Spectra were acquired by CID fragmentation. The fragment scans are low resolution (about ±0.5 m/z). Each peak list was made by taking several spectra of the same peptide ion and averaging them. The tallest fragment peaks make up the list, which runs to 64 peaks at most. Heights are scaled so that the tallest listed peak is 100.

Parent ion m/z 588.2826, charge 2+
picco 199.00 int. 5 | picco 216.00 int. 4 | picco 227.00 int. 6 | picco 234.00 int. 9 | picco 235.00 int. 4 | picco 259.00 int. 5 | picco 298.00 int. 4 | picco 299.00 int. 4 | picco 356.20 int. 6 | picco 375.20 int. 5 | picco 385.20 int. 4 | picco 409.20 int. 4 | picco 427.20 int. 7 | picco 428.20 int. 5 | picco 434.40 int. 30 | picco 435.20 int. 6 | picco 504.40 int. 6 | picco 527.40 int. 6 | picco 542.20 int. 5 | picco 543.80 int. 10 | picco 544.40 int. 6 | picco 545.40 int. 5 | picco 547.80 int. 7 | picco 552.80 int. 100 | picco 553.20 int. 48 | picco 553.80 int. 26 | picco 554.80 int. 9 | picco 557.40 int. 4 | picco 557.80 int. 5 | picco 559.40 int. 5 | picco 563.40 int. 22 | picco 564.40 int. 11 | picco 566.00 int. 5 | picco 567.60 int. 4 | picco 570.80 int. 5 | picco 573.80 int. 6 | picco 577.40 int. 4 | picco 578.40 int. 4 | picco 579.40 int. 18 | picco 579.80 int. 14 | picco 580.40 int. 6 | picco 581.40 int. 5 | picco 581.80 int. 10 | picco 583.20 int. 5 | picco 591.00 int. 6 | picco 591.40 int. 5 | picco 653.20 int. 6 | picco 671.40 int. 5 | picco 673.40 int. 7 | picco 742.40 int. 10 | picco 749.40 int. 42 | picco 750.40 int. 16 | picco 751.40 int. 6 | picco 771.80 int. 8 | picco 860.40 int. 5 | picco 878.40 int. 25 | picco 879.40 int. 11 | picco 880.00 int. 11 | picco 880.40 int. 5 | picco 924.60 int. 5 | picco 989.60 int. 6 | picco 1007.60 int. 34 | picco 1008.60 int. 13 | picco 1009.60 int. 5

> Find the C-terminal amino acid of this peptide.
Lysine (K).

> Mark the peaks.
| m/z | ion |
|---|---|
| 234.00 | y2 +SK |
| 434.40 | y4 +SL |
| 563.40 | y5 +E |
| 749.40 | y6 +W |
| 878.40 | y7 +E |
| 1007.60 | y8 +E |
| 552.80 | y9++ +P |
| 427.20 | b4 |
| 742.40 | b6 +WE |
| 860.40 | y7-H2O |
| 989.60 | y8-H2O |
| 543.80 | y9-H2O++ |
| 409.20 | b4-H2O |
| 924.60 | b8-H2O |
| 579.40 | prec-H2O++ |
| 435.20 | y4 13C |
| 750.40 | y6 13C |
| 879.40 | y7 13C |
| 1008.60 | y8 13C |

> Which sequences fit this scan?
APEEWESLSK - 0.99

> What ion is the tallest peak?
m/z 552.80 is assigned as y9++, that is, the last 9 residues (PEEWESLSK), charge 2+.

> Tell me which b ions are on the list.
b4 and b6.